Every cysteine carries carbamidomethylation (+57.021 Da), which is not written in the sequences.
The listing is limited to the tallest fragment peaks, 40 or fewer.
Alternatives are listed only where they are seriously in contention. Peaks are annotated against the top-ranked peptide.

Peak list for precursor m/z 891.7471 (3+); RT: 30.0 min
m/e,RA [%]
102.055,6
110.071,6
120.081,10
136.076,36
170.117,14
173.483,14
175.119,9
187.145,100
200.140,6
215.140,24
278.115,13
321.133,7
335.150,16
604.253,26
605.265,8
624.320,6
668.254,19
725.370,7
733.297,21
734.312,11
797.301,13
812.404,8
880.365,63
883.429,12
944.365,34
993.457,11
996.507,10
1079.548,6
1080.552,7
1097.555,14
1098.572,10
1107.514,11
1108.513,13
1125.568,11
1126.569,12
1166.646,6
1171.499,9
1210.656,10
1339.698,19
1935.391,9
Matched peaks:
102.06: immonium E
110.07: immonium H
120.08: immonium F
136.08: immonium Y
175.12: y1
187.15: a2
215.14: b2
278.12: internal YN
335.15: y2
604.25: y5-64
668.25: y5
733.30: y6-64
797.30: y6
880.37: y7-64
944.37: y7
993.46: y8-64
1079.55: b10-18
1080.55: b10-17
1097.56: b10
1171.50: y9
1210.66: b11
1339.70: b12
Sequences that fit: {"TISAK(hib)THNSALEYNIFEGM(ox)ECR": 0.40}
Neutral mass: 2672.219 Da

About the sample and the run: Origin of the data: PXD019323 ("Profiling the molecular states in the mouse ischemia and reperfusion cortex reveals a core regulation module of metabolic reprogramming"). Organism of origin: Mus musculus. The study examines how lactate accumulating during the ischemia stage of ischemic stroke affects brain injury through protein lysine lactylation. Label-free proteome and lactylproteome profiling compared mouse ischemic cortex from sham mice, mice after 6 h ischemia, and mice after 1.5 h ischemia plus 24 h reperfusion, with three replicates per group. The peptides result from digestion with trypsin. Which instrument and fragmentation? Q Exactive Plus and HCD.